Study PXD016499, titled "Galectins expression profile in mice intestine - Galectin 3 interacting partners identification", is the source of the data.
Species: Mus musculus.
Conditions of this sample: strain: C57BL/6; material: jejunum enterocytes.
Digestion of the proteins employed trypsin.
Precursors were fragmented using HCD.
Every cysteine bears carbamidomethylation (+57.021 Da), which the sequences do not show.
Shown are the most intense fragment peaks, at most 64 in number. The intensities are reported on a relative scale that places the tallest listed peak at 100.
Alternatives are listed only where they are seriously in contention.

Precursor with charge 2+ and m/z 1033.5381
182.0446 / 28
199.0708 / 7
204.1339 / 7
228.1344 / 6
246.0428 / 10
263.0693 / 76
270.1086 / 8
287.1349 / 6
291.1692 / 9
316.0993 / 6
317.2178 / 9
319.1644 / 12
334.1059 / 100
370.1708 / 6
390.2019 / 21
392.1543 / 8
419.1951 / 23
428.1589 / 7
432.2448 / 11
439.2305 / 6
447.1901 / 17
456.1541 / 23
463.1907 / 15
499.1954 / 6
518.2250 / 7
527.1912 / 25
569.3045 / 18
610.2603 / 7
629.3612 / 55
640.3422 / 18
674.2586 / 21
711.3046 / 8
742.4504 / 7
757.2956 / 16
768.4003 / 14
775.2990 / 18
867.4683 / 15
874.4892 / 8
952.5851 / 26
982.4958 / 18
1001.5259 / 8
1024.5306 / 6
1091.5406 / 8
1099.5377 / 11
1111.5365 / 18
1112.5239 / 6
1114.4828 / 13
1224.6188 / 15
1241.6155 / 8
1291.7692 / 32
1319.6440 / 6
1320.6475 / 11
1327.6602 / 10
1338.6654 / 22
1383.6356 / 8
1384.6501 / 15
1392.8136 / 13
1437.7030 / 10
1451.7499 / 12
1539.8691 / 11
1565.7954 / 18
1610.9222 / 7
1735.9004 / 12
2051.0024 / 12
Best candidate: [Acetyl]-M[Oxidation]EHAFTPLEPLLPTGNLK
How sure: 90%
Mods: acetylation on the N-terminus and oxidation on M1
Elemental formula: C94H148N22O28S
Calculated mass: 2065.0554 Da
Share of listed intensity explained: 35%
Bonds covered: 8 of 17
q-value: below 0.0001
From protein: Thiamine pyrophosphokinase 1 (Tpk1, Q9R0M5)
Assignments:
| m/z | ion |
|---|---|
| 370.1708 | internal PTGN |
| 392.1543 | b3-CH4SO |
| 428.1589 | a3 |
| 456.1541 | b3 |
| 463.1907 | b4-CH4SO |
| 499.1954 | a4 |
| 527.1912 | b4 |
| 610.2603 | b5-CH4SO |
| 629.3612 | y6 |
| 674.2586 | b5 |
| 711.3046 | b6-CH4SO |
| 742.4504 | y7 |
| 757.2956 | b6-H2O |
| 775.2990 | b6 |
| 874.4892 | y16^2 |
| 952.5851 | y9 |
| 1024.5306 | precursor-H2O^2 |
| 1114.4828 | b9 |
| 1291.7692 | y12 |
| 1392.8136 | y13 |
| 1437.7030 | b12 |
| 1539.8691 | y14 |
| 1610.9222 | y15 |